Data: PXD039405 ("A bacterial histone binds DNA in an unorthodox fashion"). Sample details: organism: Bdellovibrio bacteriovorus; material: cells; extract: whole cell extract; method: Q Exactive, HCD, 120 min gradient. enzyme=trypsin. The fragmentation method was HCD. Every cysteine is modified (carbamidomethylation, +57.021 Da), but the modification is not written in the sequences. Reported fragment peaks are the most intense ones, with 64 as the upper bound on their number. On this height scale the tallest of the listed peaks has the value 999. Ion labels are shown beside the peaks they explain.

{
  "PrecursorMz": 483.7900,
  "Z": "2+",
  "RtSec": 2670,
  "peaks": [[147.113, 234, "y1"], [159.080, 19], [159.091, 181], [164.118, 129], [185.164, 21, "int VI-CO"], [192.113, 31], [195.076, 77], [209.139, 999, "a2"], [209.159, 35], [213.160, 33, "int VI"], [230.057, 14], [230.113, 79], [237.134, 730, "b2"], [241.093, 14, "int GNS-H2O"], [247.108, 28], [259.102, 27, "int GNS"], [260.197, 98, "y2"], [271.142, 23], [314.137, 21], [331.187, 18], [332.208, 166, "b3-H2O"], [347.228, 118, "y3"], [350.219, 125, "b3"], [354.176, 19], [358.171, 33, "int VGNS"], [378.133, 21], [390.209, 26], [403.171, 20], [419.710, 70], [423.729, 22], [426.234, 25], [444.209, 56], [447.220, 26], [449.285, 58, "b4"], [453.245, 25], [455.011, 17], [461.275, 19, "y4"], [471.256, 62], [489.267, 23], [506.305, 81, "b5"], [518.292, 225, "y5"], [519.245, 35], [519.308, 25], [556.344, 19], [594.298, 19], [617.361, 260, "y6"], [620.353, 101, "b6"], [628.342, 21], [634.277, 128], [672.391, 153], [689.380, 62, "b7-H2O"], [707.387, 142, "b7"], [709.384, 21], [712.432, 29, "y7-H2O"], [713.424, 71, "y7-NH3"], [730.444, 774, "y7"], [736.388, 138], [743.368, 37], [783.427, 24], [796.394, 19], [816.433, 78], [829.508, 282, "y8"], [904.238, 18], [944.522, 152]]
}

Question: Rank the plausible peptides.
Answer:
1. HVIVGNSLK	99%

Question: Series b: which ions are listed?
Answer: b2, b3, b4, b5, b6 and b7.

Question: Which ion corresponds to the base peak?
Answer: The ion a2 gives the peak at m/z 209.139; it corresponds to the first 2 residues (HV), charge 1+, minus CO.

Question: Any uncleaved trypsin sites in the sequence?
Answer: No, none.